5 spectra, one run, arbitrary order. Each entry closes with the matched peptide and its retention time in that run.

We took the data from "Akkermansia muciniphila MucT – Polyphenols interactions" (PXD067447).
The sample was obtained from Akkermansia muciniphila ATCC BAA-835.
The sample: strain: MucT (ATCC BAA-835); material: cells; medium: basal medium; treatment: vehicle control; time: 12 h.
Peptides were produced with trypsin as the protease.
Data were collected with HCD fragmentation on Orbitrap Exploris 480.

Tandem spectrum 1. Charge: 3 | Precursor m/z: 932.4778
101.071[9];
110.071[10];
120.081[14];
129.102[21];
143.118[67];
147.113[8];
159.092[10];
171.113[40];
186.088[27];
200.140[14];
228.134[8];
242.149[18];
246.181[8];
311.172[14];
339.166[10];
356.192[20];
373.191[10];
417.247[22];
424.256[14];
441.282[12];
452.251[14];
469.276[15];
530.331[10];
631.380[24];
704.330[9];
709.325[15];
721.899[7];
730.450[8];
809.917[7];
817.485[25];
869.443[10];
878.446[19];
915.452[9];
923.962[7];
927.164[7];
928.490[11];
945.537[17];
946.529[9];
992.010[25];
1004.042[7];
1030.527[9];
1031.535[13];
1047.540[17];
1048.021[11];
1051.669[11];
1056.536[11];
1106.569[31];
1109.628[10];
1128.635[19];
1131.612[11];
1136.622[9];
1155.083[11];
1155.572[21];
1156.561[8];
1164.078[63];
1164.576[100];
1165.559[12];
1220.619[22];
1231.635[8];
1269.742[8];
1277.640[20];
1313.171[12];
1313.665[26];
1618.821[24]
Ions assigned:
147.113	y1 +K
246.181	y2 +V
417.247	y4 +GN
530.331	y5 +L
631.380	y6 +T
730.450	y7 +V
817.485	y8 +S
945.537	y9 +Q
1131.612	y10 +W
1618.821	y14
809.917	y14(2+)
878.446	y15(2+) +H
992.010	y18(2+) +GAV
1106.569	y20(2+) +TQ
1164.078	y21(2+) +D
1220.619	y22(2+) +I
1277.640	y23(2+) +N
1313.171	y24(2+) +A
171.113	b2 +GI
242.149	b3 +A
356.192	b4 +N
469.276	b5 +I
129.102	y1-18
869.443	y15-18(2+)
1047.540	y19-17(2+)
1155.083	y21-18(2+)
1155.572	y21-17(2+)
339.166	b4-17
452.251	b5-17
143.118	a2
441.282	a5
186.088	int. AN
200.140	int. NI-28
228.134	int. NI
101.071	imm(Q)
110.071	imm(H)
120.081	imm(F)
159.092	imm(W)
1164.576	y21(2+) iso1
1313.665	y24(2+) iso1
Sequence: GIANIDTQGAVHPDQFWQSVTLGNVK (confidence 0.99)
tR = 38.8 min

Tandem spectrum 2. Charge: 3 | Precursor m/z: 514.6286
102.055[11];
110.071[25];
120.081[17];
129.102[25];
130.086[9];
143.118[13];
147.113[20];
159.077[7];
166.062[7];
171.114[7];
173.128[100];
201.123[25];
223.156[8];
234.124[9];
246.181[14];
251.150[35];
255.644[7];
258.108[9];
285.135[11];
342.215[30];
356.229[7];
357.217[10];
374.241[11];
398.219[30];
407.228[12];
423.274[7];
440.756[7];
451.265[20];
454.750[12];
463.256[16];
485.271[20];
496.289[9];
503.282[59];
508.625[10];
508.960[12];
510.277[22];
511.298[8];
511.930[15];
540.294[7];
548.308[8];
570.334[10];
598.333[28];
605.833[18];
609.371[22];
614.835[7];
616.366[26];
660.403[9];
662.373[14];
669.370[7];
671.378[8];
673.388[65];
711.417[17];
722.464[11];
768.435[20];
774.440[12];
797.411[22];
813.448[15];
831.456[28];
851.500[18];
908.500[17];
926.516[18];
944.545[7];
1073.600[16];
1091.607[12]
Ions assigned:
147.113	y1 +K
246.181	y2 +V
374.241	y3 +Q
503.282	y4 +E
616.366	y5 +L
673.388	y6 +G
774.440	y7 +T
831.456	y8 +G
944.545	y9 +L
1091.607	y10 +F
614.835	y11(2+) +H
671.378	y12(2+) +L
201.123	b2 +SL
451.265	b4 +LH
598.333	b5 +F
711.417	b6 +L
768.435	b7 +G
926.516	b9 +TG
129.102	y1-18
130.086	y1-17
356.229	y3-18
357.217	y3-17
485.271	y4-18
813.448	y8-18
407.228	y8-18(2+)
1073.600	y10-18
605.833	y11-18(2+)
662.373	y12-18(2+)
908.500	b9-18
454.750	b9-18(2+)
511.298	b10-18(2+)
173.128	a2
423.274	a4
508.625	p-18(3+)
143.118	int. LG-28
159.077	int. GT
171.114	int. LG
223.156	int. LH-28
251.150	int. LH
258.108	int. EQ
285.135	int. HF
398.219	int. LHF
102.055	imm(E)
110.071	imm(H)
120.081	imm(F)
508.960	p-18(3+) iso1
Sequence: SLLHFLGTGLEQVK (confidence 0.99)
Another precursor seems to contribute: RPELLLELAVKGMVPHTR (4+, m/z 515.55): b4 496.289, y4 510.277, b5 609.371, y7 797.411, b7 851.500
tR = 36.0 min

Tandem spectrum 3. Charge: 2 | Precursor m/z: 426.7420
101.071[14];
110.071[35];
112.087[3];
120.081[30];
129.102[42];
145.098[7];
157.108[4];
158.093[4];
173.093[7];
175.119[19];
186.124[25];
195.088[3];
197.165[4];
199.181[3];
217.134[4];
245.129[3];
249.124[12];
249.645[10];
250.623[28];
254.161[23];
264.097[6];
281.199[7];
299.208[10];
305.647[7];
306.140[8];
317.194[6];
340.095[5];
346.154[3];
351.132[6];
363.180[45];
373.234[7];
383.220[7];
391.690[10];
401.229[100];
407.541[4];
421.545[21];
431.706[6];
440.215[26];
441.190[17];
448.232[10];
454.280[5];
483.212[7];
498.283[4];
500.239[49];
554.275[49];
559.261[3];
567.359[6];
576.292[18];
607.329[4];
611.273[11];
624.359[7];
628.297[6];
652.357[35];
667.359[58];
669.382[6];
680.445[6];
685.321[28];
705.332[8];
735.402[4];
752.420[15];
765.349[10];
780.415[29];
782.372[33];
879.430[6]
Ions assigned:
175.119	y1 +R
441.190	y3 +YC
554.275	y4 +I
667.359	y5 +I
186.124	b2 +GK
299.208	b3 +I
157.108	y1-18
158.093	y1-17
281.199	b3-18
112.087	imm(R-17)
Sequence: GKIIYCR (confidence 0.98)
Another precursor seems to contribute: RPFPPGQHGMR (3+, m/z 427.22): b2 254.161, y3 363.180, b3 401.229, b4 498.283, y4 500.239, y5 628.297, b6 652.357, y6 685.321, b7 780.415, y7 782.372, y8 879.430
tR = 11.3 min

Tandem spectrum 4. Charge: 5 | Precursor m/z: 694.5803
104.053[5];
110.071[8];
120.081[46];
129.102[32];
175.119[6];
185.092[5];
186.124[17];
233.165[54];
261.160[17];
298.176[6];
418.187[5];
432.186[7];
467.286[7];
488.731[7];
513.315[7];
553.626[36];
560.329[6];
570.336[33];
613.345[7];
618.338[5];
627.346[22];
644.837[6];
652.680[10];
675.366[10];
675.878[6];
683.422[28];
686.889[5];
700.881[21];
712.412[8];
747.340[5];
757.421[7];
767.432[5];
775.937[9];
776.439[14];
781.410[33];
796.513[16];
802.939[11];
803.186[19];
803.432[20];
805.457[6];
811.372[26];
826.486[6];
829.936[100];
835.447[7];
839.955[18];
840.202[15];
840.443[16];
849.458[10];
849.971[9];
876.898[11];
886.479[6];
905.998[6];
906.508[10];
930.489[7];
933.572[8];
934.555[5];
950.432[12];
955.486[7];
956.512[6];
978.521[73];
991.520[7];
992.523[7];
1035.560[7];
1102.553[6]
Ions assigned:
175.119	y1 +R
513.315	y4 +PLQ
570.336	y5 +G
683.422	y6 +I
933.572	y8 +HL
467.286	y8(2+)
560.329	y9(2+) +W
675.366	y11(2+) +TE
781.410	y13(2+) +PD
829.936	y14(2+) +P
553.626	y14(3+)
886.479	y15(2+) +L
978.521	y17(2+) +PS
652.680	y17(3+)
261.160	b2 +IF
1102.553	b10
700.881	b13(2+) +LGK
757.421	b14(2+) +I
849.458	b16(2+) +PS
905.998	b17(2+) +L
233.165	a2
185.092	int. PS
186.124	int. GK
298.176	int. IPS
110.071	imm(H)
120.081	imm(F)
906.508	b17(2+) iso1
Sequence: IFGENKVQEGLGKIPSLPPDTEWHLIGPLQR (confidence 0.98)
tR = 38.2 min

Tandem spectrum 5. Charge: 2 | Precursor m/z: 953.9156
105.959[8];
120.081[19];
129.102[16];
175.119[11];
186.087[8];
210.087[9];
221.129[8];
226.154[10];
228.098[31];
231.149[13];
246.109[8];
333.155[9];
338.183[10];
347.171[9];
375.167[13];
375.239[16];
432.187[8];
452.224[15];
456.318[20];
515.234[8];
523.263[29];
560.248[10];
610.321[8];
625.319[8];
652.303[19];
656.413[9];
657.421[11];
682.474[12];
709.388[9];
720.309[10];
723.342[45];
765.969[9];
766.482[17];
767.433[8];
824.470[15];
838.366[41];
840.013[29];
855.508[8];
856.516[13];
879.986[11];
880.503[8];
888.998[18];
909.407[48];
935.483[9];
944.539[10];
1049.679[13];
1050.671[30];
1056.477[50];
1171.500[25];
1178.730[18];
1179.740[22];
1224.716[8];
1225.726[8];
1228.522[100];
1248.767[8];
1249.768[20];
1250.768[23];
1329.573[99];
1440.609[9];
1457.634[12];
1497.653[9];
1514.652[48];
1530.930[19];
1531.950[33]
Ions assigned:
175.119	y1 +R
338.183	y2 +Y
452.224	y3 +N
523.263	y4 +A
652.303	y5 +E
723.342	y6 +A
838.366	y7 +D
909.407	y8 +A
1056.477	y9 +F
1171.500	y10 +D
1228.522	y11 +G
1329.573	y12 +T
1457.634	y13 +Q
1514.652	y14 +G
246.109	b3 +GST
1440.609	y13-17
720.309	y13-18(2+)
228.098	b3-18
375.167	b4-18
432.187	b5-18
560.248	b6-18
186.087	int. GQ
333.155	int. FGQ
120.081	imm(F)
Sequence: GSTFGQTGDFADAEANYR (confidence 0.99)
Another precursor seems to contribute: KVFPAIAGAPALSPKPLVK (2+, m/z 952.59): b3 375.239, y4 456.318, b6 656.413, b9 855.508, y10 1049.679, y13 1248.767
tR = 27.4 min